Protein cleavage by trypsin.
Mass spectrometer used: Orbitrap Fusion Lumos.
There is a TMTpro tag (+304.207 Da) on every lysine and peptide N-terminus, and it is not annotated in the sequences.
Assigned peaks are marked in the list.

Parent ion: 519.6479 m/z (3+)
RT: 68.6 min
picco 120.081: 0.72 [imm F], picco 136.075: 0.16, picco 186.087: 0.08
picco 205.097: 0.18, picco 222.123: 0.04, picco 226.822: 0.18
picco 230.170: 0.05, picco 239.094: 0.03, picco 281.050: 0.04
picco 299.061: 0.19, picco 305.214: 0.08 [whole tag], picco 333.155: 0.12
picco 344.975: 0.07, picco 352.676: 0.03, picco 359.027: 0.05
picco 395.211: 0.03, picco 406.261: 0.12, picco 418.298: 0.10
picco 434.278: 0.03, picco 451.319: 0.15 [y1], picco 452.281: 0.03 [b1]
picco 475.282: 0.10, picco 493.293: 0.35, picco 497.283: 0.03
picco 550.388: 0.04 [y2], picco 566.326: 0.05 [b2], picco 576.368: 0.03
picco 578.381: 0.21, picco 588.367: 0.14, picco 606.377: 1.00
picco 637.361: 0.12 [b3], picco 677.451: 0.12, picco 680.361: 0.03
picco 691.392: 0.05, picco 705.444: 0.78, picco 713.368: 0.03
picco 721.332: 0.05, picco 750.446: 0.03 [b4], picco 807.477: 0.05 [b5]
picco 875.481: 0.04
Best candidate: FNAIGEAVK [99%]
PTMs: only the fixed ones | Monoisotopic mass: 1555.9219 Da | Mass error: -0.0 ppm | Share of listed intensity explained: 22% | Bond coverage: 7 of 8 | Measured neutral mass: 1555.922 Da